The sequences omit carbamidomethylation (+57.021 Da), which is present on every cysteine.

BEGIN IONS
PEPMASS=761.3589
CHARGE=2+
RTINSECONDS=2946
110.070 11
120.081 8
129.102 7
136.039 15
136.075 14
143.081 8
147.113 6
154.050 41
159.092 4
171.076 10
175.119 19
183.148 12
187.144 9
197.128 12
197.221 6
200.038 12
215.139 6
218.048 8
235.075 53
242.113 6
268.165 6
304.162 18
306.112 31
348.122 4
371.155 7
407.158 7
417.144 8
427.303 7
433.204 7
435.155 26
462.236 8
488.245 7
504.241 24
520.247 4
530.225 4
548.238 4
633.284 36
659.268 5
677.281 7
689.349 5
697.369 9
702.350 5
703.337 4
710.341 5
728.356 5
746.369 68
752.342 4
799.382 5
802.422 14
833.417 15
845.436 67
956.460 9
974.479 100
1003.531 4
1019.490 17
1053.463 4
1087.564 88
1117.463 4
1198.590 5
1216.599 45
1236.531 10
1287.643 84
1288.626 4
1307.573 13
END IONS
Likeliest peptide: ITAGCWSGQVWEK (confident, 99%)
Modified residues: only the fixed ones
Chemical formula: C68H100N18O20S
Monoisotopic mass: 1520.7082 Da
Protein match: FAD dependent oxidoreductase domain-containing protein (SMACR_05463, A0A8S8ZLA0)
Protein positions: 252-264
Species: Sordaria macrospora
Neutral mass: 1520.703 Da
Termini: one end was not made by the enzyme
Residues whose order the peaks leave open: I1-T2, G4-C5, Q9-V10, W11-E12
Assigned peaks:
147.113 y1
462.236 y3
689.349 y5
746.369 y6
833.417 y7
1019.490 y8
1236.531 y10
1307.573 y11
215.139 b2
129.102 y1-H2O
197.128 b2-H2O
268.165 b3-H2O
187.144 a2
752.342 precursor-H2O(2+)
159.092 imm(W)

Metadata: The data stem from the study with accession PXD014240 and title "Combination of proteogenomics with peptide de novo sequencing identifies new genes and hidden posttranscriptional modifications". Sample: Sordaria macrospora. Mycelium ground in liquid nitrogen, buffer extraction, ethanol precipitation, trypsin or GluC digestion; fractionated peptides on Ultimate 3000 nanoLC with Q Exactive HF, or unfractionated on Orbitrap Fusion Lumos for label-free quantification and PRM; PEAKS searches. Recorded for this sample: strain: R19027 (wild type); genotype: wild type; genome: PRJNA391581; material: mycelium; time: 7 days; medium: BMM liquid medium; method: trypsin digestion, pH 8. Proteins were digested with trypsin.